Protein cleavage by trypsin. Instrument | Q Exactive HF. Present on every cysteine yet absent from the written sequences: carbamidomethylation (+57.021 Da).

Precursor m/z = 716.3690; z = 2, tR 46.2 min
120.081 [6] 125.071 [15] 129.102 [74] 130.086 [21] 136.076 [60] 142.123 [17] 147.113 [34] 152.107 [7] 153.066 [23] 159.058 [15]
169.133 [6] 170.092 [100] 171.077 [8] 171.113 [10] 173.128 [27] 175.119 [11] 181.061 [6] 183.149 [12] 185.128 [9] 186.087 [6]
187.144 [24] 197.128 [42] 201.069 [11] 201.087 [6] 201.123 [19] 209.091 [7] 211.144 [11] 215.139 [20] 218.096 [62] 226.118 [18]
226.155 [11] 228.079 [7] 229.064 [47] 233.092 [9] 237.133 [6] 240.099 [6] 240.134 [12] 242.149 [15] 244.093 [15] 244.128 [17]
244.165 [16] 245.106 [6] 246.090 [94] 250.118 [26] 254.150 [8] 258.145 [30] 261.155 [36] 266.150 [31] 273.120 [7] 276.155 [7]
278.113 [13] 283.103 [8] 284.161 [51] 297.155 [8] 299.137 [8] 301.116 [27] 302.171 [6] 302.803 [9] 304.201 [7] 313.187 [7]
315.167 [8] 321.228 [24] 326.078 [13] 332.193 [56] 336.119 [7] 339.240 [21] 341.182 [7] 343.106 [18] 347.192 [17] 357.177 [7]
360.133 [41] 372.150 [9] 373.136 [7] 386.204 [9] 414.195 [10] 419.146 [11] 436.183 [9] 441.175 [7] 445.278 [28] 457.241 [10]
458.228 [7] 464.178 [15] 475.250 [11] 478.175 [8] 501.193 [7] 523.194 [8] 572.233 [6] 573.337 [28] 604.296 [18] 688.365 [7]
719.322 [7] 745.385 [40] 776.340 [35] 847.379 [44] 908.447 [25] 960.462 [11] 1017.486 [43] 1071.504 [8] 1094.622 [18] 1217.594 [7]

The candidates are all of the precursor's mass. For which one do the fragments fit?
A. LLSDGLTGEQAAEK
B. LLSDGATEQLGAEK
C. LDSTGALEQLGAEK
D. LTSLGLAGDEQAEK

D, namely LTSLGLAGDEQAEK.

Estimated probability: 99%
What each peak is: y1-H2O = 129.102; y1-NH3 = 130.086; y1 = 147.113; a2 = 187.144; b2-H2O = 197.128; b2 = 215.139; internal-GLA = 242.149; internal-AGD = 244.093; y2-H2O = 258.145; y2 = 276.155; b3-H2O = 284.161; b3 = 302.171; y3 = 347.192; internal-LAGD = 357.177; internal-DEQ = 373.136; y4-H2O = 457.241; y4-NH3 = 458.228; y4 = 475.250; y5 = 604.296; y6 = 719.322; y7 = 776.340; y8 = 847.379; y9 = 960.462; y10 = 1017.486; y12 = 1217.594
Likely co-fragmented peptide: NMNYYGDGAIANK (2+), giving b2 = 246.090; y2 = 261.155; y3 = 332.193; b3 = 360.133; y4 = 445.278; b4 = 523.194; y6 = 573.337; y7 = 688.365; y8 = 745.385; y9 = 908.447; y10 = 1071.504